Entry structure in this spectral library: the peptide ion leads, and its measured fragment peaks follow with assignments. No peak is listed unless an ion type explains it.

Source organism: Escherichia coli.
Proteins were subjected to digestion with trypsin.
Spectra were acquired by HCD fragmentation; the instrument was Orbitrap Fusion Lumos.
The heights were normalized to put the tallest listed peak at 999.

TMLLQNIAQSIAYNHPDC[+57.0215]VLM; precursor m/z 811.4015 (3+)
150.059 710 y1
205.101 109 a2
233.096 183 b2
263.143 741 y2
346.181 242 b3
356.194 66 int(LQN)
459.266 107 b4
587.324 129 b5
684.342 70 b6-NH3
701.367 108 b6
796.442 58 b7-H2O
797.426 104 b7-NH3
814.452 281 b7
868.459 51 b8-NH3
885.490 76 b8
1013.548 106 b9
1035.995 298 b18^2
1076.523 79 b19-H2O^2
1077.019 208 b19-NH3^2
1082.570 164 b10-H2O
1085.528 999 b19^2
1100.580 144 b10
1133.061 62 b20-H2O^2
1133.563 105 b20-NH3^2
1142.069 360 b20^2
1148.490 132 y9
1195.655 89 b11-H2O
1213.665 65 b11
1219.527 265 y10
1284.701 67 b12
ID confidence: near certain